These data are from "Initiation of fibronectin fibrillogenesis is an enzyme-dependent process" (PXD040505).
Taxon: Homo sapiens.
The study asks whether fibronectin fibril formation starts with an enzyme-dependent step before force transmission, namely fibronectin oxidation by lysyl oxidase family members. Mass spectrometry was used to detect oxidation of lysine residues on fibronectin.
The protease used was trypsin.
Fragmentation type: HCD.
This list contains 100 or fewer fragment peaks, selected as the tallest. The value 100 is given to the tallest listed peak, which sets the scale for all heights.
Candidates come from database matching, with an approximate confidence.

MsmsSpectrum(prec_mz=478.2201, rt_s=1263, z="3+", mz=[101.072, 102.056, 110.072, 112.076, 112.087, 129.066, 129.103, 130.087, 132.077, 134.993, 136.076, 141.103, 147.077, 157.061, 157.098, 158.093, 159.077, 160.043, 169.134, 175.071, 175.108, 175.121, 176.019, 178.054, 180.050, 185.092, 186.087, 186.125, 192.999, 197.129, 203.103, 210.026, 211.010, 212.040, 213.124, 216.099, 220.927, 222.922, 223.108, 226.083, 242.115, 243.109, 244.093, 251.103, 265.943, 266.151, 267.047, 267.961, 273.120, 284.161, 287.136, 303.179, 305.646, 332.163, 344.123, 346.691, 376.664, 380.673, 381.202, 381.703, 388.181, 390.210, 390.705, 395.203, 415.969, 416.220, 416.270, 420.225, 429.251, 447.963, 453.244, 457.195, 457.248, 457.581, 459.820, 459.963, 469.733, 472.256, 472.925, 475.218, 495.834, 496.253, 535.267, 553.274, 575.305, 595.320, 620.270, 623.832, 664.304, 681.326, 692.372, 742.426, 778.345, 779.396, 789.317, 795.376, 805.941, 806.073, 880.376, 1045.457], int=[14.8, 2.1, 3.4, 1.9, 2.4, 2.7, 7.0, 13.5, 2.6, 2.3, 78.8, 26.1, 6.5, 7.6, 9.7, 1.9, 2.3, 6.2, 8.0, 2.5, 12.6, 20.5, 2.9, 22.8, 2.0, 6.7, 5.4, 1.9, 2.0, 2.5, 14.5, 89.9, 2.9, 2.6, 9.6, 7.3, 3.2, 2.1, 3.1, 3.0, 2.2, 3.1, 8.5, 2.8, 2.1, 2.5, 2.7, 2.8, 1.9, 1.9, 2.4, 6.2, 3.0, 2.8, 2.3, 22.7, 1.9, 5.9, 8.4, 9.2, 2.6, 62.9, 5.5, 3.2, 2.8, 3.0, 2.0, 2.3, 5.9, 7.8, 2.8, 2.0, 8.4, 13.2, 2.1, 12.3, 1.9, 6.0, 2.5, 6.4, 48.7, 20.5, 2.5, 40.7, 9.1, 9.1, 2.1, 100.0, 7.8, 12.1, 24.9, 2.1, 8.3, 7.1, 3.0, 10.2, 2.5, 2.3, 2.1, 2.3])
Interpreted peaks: 175.121 (y1 +R) | 303.179 (y2 +Q) | 390.210 (y3 +S) | 553.274 (y4 +Y) | 681.326 (y5 +Q) | 795.376 (y6 +N) | 1045.457 (y8 +SY) | 203.103 (b2 +TT) | 388.181 (b4 +GQ) | 475.218 (b5 +S) | 880.376 (b8 +YNQ) | 158.093 (y1-NH3) | 535.267 (y4-H2O) | 664.304 (y5-NH3) | 332.163 (y5-H2O++) | 778.345 (y6-NH3) | 185.092 (b2-H2O) | 242.115 (b3-H2O) | 457.195 (b5-H2O) | 620.270 (b6-H2O) | 175.108 (a2) | 273.120 (int GQS) | 287.136 (int TGQ) | 101.072 (immonium Q) | 112.087 (immonium R-NH3) | 136.076 (immonium Y)
Peptide: TTGQSYNQYSQR [99%]
Modifications: none
Matched intensity: 33%
Backbone bonds with an ion: 9 of 11
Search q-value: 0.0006
Species: Homo sapiens
Measured neutral mass: 1431.638 Da